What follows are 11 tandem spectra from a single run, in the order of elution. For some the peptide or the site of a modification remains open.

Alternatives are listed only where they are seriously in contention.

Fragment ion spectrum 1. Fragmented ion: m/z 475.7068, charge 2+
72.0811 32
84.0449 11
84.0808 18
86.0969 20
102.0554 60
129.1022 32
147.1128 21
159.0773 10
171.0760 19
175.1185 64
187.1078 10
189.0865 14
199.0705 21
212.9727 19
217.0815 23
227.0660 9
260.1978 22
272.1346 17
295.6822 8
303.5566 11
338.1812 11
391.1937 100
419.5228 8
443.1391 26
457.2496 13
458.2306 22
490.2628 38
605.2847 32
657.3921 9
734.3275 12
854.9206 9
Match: ESEDVSER
How sure: 0.99
Monoisotopic mass: 949.3989 Da
Mass error: +0.2 ppm
Labelled peaks:
72.0811 32 imm(V)
84.0449 11 imm(E-H2O)
84.0808 18 ?
86.0969 20 ?
102.0554 60 a1
129.1022 32 ?
147.1128 21 ?
159.0773 10 ?
171.0760 19 ?
175.1185 64 y1
187.1078 10 internal VS
189.0865 14 a2
199.0705 21 b2-H2O
212.9727 19 ?
217.0815 23 b2
227.0660 9 ?
260.1978 22 ?
272.1346 17 ?
295.6822 8 ?
303.5566 11 ?
338.1812 11 ?
391.1937 100 y3
419.5228 8 ?
443.1391 26 b4-H2O
457.2496 13 ?
458.2306 22 ?
490.2628 38 y4
605.2847 32 y5
657.3921 9 ?
734.3275 12 y6
854.9206 9 ?

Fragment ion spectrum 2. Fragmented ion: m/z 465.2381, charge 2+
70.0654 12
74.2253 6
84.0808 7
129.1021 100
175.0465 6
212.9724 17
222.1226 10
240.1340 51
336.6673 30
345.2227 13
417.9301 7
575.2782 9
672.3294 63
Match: KEHSTAEK
How sure: 0.60
Labelled peaks:
70.0654 12 ?
74.2253 6 ?
84.0808 7 imm(K-NH3)
129.1021 100 y1-H2O
175.0465 6 ?
212.9724 17 ?
222.1226 10 ?
240.1340 51 b2-H2O
336.6673 30 y6(2+)
345.2227 13 ?
417.9301 7 ?
575.2782 9 ?
672.3294 63 y6

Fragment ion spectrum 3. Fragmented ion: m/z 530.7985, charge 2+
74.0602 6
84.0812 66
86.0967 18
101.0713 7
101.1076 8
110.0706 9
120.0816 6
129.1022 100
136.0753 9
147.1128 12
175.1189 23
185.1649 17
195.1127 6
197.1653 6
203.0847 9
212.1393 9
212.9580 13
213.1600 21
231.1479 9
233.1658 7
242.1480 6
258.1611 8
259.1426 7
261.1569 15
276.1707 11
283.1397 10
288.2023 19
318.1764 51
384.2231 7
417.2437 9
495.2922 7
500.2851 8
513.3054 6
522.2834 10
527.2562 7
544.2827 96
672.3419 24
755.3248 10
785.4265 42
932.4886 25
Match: KFLQPGSQR
How sure: 0.99
Monoisotopic mass: 1059.5825 Da
Mass error: -0.1 ppm
Labelled peaks:
74.0602 6 ?
84.0812 66 imm(K-NH3)
86.0967 18 imm(L/I)
101.0713 7 imm(Q)
101.1076 8 a1
110.0706 9 ?
120.0816 6 imm(F)
129.1022 100 ?
136.0753 9 ?
147.1128 12 ?
175.1189 23 y1
185.1649 17 ?
195.1127 6 ?
197.1653 6 ?
203.0847 9 ?
212.1393 9 ?
212.9580 13 ?
213.1600 21 ?
231.1479 9 ?
233.1658 7 ?
242.1480 6 ?
258.1611 8 b2-H2O
259.1426 7 b2-NH3
261.1569 15 ?
276.1707 11 b2
283.1397 10 internal QPG
288.2023 19 ?
318.1764 51 ?
384.2231 7 ?
417.2437 9 ?
495.2922 7 ?
500.2851 8 b4-NH3
513.3054 6 ?
522.2834 10 prec-NH3(2+)
527.2562 7 y5-NH3
544.2827 96 y5
672.3419 24 y6
755.3248 10 ?
785.4265 42 y7
932.4886 25 y8

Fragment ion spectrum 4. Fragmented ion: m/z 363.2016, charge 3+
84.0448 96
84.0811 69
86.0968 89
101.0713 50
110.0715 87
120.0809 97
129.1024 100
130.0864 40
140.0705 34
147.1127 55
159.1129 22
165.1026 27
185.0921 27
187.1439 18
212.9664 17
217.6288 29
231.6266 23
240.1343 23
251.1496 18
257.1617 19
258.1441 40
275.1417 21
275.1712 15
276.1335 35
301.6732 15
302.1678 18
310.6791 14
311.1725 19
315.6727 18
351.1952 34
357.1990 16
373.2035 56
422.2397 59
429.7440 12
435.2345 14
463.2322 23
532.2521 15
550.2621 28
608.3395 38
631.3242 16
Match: QTIHSVFQK
How sure: 0.99
Monoisotopic mass: 1086.5822 Da
Mass error: +0.7 ppm
Labelled peaks:
84.0448 96 imm(Q-NH3)
84.0811 69 imm(K-NH3)
86.0968 89 imm(L/I)
101.0713 50 a1
110.0715 87 imm(H)
120.0809 97 imm(F)
129.1024 100 y1-H2O
130.0864 40 y1-NH3
140.0705 34 ?
147.1127 55 y1
159.1129 22 ?
165.1026 27 ?
185.0921 27 ?
187.1439 18 ?
212.9664 17 ?
217.6288 29 ?
231.6266 23 b4-H2O(2+)
240.1343 23 ?
251.1496 18 internal IH
257.1617 19 y2-H2O
258.1441 40 y2-NH3
275.1417 21 b5-H2O(2+)
275.1712 15 y2
276.1335 35 internal FQ
301.6732 15 ?
302.1678 18 ?
310.6791 14 ?
311.1725 19 ?
315.6727 18 ?
351.1952 34 ?
357.1990 16 prec-H2O(3+)
373.2035 56 y6(2+)
422.2397 59 y3
429.7440 12 y7(2+)
435.2345 14 ?
463.2322 23 b4-NH3
532.2521 15 ?
550.2621 28 b5-NH3
608.3395 38 y5
631.3242 16 ?

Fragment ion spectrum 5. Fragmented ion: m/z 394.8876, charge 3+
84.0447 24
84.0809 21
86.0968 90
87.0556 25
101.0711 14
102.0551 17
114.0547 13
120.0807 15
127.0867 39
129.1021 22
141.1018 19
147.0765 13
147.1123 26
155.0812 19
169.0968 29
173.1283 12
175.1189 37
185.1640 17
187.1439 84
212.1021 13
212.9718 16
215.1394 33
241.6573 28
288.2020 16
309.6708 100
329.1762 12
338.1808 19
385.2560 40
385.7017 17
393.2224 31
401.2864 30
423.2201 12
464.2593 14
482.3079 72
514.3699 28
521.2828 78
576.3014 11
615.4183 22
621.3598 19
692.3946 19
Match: TLVGSENPPLR
How sure: 0.99
Monoisotopic mass: 1181.6404 Da
Mass error: +0.5 ppm
Labelled peaks:
84.0447 24 imm(E-H2O)
84.0809 21 ?
86.0968 90 imm(L/I)
87.0556 25 imm(N)
101.0711 14 ?
102.0551 17 imm(E)
114.0547 13 ?
120.0807 15 ?
127.0867 39 ?
129.1021 22 ?
141.1018 19 ?
147.0765 13 ?
147.1123 26 ?
155.0812 19 ?
169.0968 29 ?
173.1283 12 ?
175.1189 37 y1
185.1640 17 ?
187.1439 84 a2
212.1021 13 ?
212.9718 16 ?
215.1394 33 b2
241.6573 28 y4(2+)
288.2020 16 y2
309.6708 100 ?
329.1762 12 ?
338.1808 19 ?
385.2560 40 y3
385.7017 17 ?
393.2224 31 ?
401.2864 30 ?
423.2201 12 ?
464.2593 14 ?
482.3079 72 y4
514.3699 28 ?
521.2828 78 ?
576.3014 11 ?
615.4183 22 ?
621.3598 19 ?
692.3946 19 ?

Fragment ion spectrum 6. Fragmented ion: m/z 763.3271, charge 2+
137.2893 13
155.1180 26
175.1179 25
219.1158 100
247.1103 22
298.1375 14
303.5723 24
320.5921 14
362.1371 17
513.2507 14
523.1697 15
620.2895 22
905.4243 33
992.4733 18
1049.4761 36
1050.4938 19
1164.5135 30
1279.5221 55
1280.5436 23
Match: M[+15.9949]VDDGSGEVQMWR
How sure: 0.99
Monoisotopic mass: 1524.6337 Da
Mass error: +3.9 ppm
Labelled peaks:
137.2893 13 ?
155.1180 26 ?
175.1179 25 y1
219.1158 100 a2
247.1103 22 b2
298.1375 14 b3-CH4SO
303.5723 24 ?
320.5921 14 ?
362.1371 17 b3
513.2507 14 ?
523.1697 15 ?
620.2895 22 y4
905.4243 33 y7
992.4733 18 y8
1049.4761 36 y9
1050.4938 19 ?
1164.5135 30 y10
1279.5221 55 y11
1280.5436 23 ?

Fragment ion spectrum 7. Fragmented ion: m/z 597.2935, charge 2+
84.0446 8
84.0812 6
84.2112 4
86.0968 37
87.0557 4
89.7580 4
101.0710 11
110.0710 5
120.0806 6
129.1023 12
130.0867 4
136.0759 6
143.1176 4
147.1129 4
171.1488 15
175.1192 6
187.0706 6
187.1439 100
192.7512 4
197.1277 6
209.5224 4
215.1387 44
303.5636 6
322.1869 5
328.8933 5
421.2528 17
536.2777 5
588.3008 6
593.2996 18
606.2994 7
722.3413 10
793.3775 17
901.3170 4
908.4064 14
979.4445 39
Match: TLADAEGDVFR
How sure: 0.99
Monoisotopic mass: 1192.5724 Da
Mass error: +0.0 ppm
Labelled peaks:
84.0446 8 imm(E-H2O)
84.0812 6 ?
84.2112 4 ?
86.0968 37 imm(L/I)
87.0557 4 ?
89.7580 4 ?
101.0710 11 ?
110.0710 5 ?
120.0806 6 imm(F)
129.1023 12 ?
130.0867 4 ?
136.0759 6 ?
143.1176 4 ?
147.1129 4 ?
171.1488 15 ?
175.1192 6 y1
187.0706 6 internal AD
187.1439 100 a2
192.7512 4 ?
197.1277 6 b2-H2O
209.5224 4 ?
215.1387 44 b2
303.5636 6 ?
322.1869 5 y2
328.8933 5 ?
421.2528 17 y3
536.2777 5 y4
588.3008 6 ?
593.2996 18 y5
606.2994 7 ?
722.3413 10 y6
793.3775 17 y7
901.3170 4 ?
908.4064 14 y8
979.4445 39 y9

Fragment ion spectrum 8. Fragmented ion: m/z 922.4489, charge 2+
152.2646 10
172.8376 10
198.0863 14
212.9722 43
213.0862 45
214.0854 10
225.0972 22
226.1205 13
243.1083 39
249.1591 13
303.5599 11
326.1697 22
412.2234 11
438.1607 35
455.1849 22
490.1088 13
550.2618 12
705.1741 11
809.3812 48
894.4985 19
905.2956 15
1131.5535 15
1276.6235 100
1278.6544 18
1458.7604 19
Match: QNPDIPQLEPC[+71.0371]DYLK
How sure: 0.90
Monoisotopic mass: 1842.8822 Da
Mass error: +0.6 ppm
Labelled peaks:
152.2646 10 ?
172.8376 10 ?
198.0863 14 ?
212.9722 43 ?
213.0862 45 internal PD
214.0854 10 ?
225.0972 22 b2-H2O
226.1205 13 internal PQ
243.1083 39 b2
249.1591 13 ?
303.5599 11 ?
326.1697 22 internal PDI
412.2234 11 ?
438.1607 35 b4-NH3
455.1849 22 b4
490.1088 13 ?
550.2618 12 b5-H2O
705.1741 11 ?
809.3812 48 y6
894.4985 19 ?
905.2956 15 ?
1131.5535 15 ?
1276.6235 100 y10
1278.6544 18 ?
1458.7604 19 ?

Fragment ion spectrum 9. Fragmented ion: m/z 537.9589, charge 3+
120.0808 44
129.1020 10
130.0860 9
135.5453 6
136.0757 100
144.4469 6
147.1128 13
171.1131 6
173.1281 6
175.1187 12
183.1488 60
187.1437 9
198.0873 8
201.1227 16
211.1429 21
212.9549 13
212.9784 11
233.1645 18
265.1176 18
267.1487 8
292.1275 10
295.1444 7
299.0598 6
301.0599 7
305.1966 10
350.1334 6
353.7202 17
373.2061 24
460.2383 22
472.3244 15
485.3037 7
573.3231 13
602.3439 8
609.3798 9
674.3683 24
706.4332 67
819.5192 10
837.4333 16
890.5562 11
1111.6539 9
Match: FLNTISVYTLSPEK
How sure: 0.90
Monoisotopic mass: 1610.8556 Da
Mass error: -0.4 ppm
Labelled peaks:
120.0808 44 imm(F)
129.1020 10 y1-H2O
130.0860 9 y1-NH3
135.5453 6 ?
136.0757 100 imm(Y)
144.4469 6 ?
147.1128 13 y1
171.1131 6 ?
173.1281 6 internal IS-CO
175.1187 12 ?
183.1488 60 ?
187.1437 9 ?
198.0873 8 ?
201.1227 16 internal IS
211.1429 21 ?
212.9549 13 ?
212.9784 11 ?
233.1645 18 a2
265.1176 18 internal YT
267.1487 8 ?
292.1275 10 ?
295.1444 7 ?
299.0598 6 ?
301.0599 7 ?
305.1966 10 ?
350.1334 6 ?
353.7202 17 ?
373.2061 24 y3
460.2383 22 y4
472.3244 15 ?
485.3037 7 ?
573.3231 13 y5
602.3439 8 ?
609.3798 9 ?
674.3683 24 y6
706.4332 67 ?
819.5192 10 ?
837.4333 16 y7
890.5562 11 ?
1111.6539 9 ?

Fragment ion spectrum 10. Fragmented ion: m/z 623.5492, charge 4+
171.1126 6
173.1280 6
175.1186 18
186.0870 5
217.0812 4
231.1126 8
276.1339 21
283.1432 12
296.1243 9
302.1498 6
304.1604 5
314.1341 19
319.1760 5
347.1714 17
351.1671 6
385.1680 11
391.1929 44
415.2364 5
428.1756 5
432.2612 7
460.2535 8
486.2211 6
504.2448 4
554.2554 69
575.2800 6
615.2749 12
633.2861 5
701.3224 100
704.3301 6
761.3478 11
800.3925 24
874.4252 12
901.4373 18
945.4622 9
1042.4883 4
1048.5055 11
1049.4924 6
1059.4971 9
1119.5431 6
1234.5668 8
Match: AGFALDEGLANPTDAFTVFYSER
How sure: 0.99
Monoisotopic mass: 2490.1703 Da
Mass error: -1.1 ppm
Labelled peaks:
171.1126 6 internal GL
173.1280 6 ?
175.1186 18 y1
186.0870 5 internal AN
217.0812 4 internal TD
231.1126 8 ?
276.1339 21 b3
283.1432 12 ?
296.1243 9 internal PTD-H2O
302.1498 6 ?
304.1604 5 y2
314.1341 19 internal PTD
319.1760 5 a4
347.1714 17 b4
351.1671 6 y5(2+)
385.1680 11 internal PTDA
391.1929 44 y3
415.2364 5 ?
428.1756 5 internal NPTD
432.2612 7 a5
460.2535 8 b5
486.2211 6 ?
504.2448 4 ?
554.2554 69 y4
575.2800 6 b6
615.2749 12 ?
633.2861 5 internal PTDAFT
701.3224 100 y5
704.3301 6 b7
761.3478 11 b8
800.3925 24 y6
874.4252 12 b9
901.4373 18 y7
945.4622 9 b10
1042.4883 4 b11-NH3
1048.5055 11 y8
1049.4924 6 ?
1059.4971 9 b11
1119.5431 6 y9
1234.5668 8 y10

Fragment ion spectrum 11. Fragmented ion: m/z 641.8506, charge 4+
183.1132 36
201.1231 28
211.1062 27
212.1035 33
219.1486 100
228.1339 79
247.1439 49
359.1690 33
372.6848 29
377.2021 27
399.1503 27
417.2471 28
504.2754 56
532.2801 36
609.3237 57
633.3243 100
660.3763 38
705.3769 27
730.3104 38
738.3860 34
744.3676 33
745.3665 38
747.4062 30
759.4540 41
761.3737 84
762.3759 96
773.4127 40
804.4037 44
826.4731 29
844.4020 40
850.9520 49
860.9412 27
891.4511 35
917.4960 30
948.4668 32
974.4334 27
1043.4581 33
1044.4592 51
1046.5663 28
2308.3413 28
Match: VFVQKEILDQFTEEVVKQTQR
How sure: 0.90
Monoisotopic mass: 2563.3646 Da
Mass error: +3.4 ppm
Labelled peaks:
183.1132 36 ?
201.1231 28 ?
211.1062 27 ?
212.1035 33 ?
219.1486 100 a2
228.1339 79 ?
247.1439 49 b2
359.1690 33 ?
372.6848 29 ?
377.2021 27 ?
399.1503 27 ?
417.2471 28 ?
504.2754 56 ?
532.2801 36 y4
609.3237 57 y10(2+)
633.3243 100 ?
660.3763 38 y5
705.3769 27 ?
730.3104 38 ?
738.3860 34 y12-NH3(2+)
744.3676 33 ?
745.3665 38 ?
747.4062 30 ?
759.4540 41 y6
761.3737 84 ?
762.3759 96 ?
773.4127 40 y19(3+)
804.4037 44 y13(2+)
826.4731 29 b7-H2O
844.4020 40 ?
850.9520 49 ?
860.9412 27 y14(2+)
891.4511 35 ?
917.4960 30 y15(2+)
948.4668 32 ?
974.4334 27 ?
1043.4581 33 ?
1044.4592 51 ?
1046.5663 28 ?
2308.3413 28 ?

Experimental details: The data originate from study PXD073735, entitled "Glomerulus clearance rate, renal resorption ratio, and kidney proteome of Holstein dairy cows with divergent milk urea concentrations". The sample was prepared from Bos taurus. The protease used was trypsin. Note that the instrument was Q Exactive HF.